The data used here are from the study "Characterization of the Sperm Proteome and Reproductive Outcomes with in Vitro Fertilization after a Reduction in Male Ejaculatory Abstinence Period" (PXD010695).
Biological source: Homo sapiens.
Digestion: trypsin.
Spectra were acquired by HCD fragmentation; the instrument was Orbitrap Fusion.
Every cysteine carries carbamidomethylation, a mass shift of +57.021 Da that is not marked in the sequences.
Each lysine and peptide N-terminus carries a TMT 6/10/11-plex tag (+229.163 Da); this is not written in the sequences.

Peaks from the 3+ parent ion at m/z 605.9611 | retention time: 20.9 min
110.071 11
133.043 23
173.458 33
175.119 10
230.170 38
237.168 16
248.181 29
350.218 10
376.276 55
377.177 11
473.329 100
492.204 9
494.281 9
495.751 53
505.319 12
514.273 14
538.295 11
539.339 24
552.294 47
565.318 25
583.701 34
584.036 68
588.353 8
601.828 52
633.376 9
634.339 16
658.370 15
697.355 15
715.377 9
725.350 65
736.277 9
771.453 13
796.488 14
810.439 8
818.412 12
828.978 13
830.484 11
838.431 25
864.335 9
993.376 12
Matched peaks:
m/z 376.28: y1
m/z 473.33: y2
m/z 237.17: y2 2+
m/z 588.35: y3
m/z 818.41: y5
m/z 494.28: b2
m/z 565.32: b3
m/z 725.35: b4
m/z 838.43: b5
m/z 697.36: a4
m/z 810.44: a5
m/z 133.04: imm. C(cam)
m/z 230.17: intact tag
Candidate peptides: {"YTACLCDDN[+0.9840]PK": 0.99}
Mods: deamidation on N9
Monoisotopic mass: 1814.8585 Da
Precursor mass error: +1.7 ppm
Share of listed intensity explained: 42%
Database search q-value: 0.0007
Protein's organism: Homo sapiens
Order not shown by the fragments: Y1-T2